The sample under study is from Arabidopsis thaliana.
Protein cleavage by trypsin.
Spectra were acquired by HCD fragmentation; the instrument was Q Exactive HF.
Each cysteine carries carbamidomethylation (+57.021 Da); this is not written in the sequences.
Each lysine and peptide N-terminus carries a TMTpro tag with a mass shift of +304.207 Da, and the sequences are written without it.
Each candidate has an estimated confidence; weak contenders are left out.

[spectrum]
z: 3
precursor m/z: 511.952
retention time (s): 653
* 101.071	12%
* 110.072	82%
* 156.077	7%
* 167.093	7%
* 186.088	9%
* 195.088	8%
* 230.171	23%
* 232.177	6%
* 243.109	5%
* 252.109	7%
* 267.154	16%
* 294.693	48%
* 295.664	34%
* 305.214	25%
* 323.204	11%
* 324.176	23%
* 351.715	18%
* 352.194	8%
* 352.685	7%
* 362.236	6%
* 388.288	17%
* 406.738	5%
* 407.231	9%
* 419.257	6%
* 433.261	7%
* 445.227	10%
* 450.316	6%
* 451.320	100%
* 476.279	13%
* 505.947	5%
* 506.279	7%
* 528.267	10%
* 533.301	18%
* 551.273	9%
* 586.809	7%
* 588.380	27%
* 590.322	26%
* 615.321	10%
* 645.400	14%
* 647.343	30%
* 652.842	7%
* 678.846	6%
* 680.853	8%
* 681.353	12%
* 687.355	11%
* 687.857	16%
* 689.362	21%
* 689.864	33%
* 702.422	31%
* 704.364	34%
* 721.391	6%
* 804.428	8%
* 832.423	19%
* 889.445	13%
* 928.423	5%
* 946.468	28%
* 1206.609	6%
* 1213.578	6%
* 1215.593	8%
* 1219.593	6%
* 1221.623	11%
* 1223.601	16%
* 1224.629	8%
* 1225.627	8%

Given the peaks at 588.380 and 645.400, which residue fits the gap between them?
The gap equals 57.020 and corresponds to glycine (G), which has a residue mass of 57.021.

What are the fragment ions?
101.07 imm(Q), 110.07 imm(H), 167.09 int GH-CO, 186.09 int GQ, 195.09 int GH, 243.11 int GGQ, 252.11 int GGH, 294.69 y2^2, 305.21 cleaved tag, 323.20 y3^2, 351.72 y4^2, 362.24 b1, 407.23 y5-NH3^2, 419.26 b2, 451.32 y1, 476.28 b3, 505.95 precursor-H2O^3, 506.28 precursor-NH3^3, 533.30 b4, 586.81 y11^2, 588.38 y2, 590.32 b5, 645.40 y3, 647.34 b6, 702.42 y4, 704.36 b7, 804.43 a8, 832.42 b8, 889.45 b9, 946.47 b10

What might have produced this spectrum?
GGGGGGGQGGHK
Match confidence: very strong, 99%

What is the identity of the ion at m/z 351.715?
The signal at m/z 351.715 is annotated y4^2: the last 4 residues (GGHK), charge 2+.

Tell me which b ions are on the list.
b1, b2, b3, b4, b5, b6, b7, b8, b9 and b10.

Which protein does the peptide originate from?
Uncharacterized protein (C24_LOCUS7448, A0A5S9WXD5), residues 220 to 231 (not unique: other genes encoding it, 2).

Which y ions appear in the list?
y1, y2, y3, y4 and y11.